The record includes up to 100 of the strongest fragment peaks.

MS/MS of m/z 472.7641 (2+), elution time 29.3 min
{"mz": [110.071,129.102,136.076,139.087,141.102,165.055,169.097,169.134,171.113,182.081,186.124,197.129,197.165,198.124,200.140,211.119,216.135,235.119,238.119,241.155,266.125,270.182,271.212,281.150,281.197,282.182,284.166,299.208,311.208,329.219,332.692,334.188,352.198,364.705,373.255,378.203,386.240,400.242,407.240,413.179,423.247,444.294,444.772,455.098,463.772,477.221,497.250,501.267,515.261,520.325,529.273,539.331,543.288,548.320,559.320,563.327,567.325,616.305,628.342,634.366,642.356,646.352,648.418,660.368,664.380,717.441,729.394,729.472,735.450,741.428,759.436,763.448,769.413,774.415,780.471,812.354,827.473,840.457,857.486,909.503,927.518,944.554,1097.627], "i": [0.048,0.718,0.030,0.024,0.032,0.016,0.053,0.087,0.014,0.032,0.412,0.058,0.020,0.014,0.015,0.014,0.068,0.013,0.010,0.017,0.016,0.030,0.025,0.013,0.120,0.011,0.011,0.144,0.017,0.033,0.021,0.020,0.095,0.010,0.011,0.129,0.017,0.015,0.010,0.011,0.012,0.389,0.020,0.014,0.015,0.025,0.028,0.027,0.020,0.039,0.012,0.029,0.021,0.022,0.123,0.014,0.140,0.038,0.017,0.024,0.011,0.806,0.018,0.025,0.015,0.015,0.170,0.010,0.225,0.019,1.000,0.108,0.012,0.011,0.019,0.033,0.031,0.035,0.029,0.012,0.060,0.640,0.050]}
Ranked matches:
- SKITHPVY	0.90
Modifications: none
Molecular formula: C44H69N11O12
Calculated monoisotopic mass: 943.5127 Da
Precursor error: +1.0 ppm
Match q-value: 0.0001
From protein: Translocation protein SEC63 homolog (SEC63, Q9UGP8)
Measured neutral mass: 943.514 Da
Order not shown by the fragments: none
Peak annotations: 110.071 -> immonium H | 136.076 -> immonium Y | 182.081 -> y1 | 198.124 -> b2-H2O | 216.135 -> b2 | 281.150 -> y2 | 284.166 -> b5^2 | 311.208 -> b3-H2O | 329.219 -> b3 | 332.692 -> b6^2 | 378.203 -> y3 | 497.250 -> y4-H2O | 515.261 -> y4 | 539.331 -> a5 | 567.325 -> b5 | 616.305 -> y5 | 664.380 -> b6 | 729.394 -> y6 | 735.450 -> a7 | 763.448 -> b7 | 840.457 -> y7-NH3 | 857.486 -> y7
Looks chimeric with: GKISDARVV, 2+, precursor 472.78. Ions: 186.124 -> b2 | 299.208 -> b3 | 373.255 -> y3 | 386.240 -> b4 | 444.294 -> y4 | 501.267 -> b5 | 559.320 -> y5 | 646.352 -> y6 | 759.436 -> y7 | 827.473 -> b8

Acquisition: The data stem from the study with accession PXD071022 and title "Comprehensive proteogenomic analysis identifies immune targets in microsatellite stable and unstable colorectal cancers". Species of origin: Homo sapiens. Sample details: material: primary tumor tissue (colon); clinical group: colorectal adenocarcinoma; extract: HLA class I peptides (W6/32 immunoprecipitation). The analysis was done without digesting the sample with a protease. Acquired on Orbitrap Ascend.